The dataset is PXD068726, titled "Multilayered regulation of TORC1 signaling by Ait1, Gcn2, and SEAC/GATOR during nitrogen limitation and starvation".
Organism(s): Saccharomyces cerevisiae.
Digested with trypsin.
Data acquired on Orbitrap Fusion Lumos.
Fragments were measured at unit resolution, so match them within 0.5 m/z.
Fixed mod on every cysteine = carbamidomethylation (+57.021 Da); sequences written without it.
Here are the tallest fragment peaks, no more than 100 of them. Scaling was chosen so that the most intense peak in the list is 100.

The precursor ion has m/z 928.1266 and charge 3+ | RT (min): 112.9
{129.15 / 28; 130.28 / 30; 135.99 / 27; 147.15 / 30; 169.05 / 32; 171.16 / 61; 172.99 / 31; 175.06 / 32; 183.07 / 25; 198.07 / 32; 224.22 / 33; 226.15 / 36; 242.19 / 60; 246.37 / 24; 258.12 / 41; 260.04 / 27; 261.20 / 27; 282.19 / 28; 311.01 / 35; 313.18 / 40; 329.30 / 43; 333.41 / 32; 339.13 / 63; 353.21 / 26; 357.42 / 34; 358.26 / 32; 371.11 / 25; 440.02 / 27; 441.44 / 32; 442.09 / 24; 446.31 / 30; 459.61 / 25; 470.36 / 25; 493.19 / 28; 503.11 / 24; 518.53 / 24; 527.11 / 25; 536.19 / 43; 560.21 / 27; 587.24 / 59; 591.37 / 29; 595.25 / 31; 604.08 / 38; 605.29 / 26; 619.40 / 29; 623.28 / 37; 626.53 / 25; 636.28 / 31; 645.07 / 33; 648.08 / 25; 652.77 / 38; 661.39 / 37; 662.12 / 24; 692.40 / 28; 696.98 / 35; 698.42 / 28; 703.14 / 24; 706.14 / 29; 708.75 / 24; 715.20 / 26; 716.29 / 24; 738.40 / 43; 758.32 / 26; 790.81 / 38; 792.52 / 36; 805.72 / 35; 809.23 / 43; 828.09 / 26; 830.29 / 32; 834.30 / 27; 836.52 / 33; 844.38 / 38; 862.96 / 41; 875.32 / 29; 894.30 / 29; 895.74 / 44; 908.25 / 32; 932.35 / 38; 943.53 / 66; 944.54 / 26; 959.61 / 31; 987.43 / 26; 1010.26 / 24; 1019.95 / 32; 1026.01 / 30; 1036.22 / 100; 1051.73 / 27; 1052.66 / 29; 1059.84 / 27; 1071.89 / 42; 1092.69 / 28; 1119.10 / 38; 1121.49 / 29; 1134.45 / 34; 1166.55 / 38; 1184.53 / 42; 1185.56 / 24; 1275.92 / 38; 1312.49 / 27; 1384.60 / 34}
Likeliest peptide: RIS[Phospho]NATIAEIGS[Phospho]PLQQVEKPDEVK 70%; RISNAT[Phospho]IAEIGS[Phospho]PLQQVEKPDEVK 25%
Too few site-determining ions to place the modification firmly.
Protein match: Membrane-anchored lipid-binding protein LAM5 (LAM5, P43560)
Taxon: Saccharomyces cerevisiae
Annotated peaks (best match): 943.53 -> y8 | 339.13 -> b3-H3PO4 | 242.19 -> a2 | 587.24 -> y5 | 895.74 -> precursor-H3PO4(3+) | 738.40 -> b7-H3PO4 | 313.18 -> b6-H3PO4(2+) | 844.38 -> y7 | 792.52 -> b14(2+) | 836.52 -> b7 | 147.15 -> y1 | 706.14 -> b6-NH3 | 1121.49 -> a10 | 129.15 -> a1 or y1-H2O | 1312.49 -> y11 | 944.54 -> y8 M+1 | 715.20 -> y6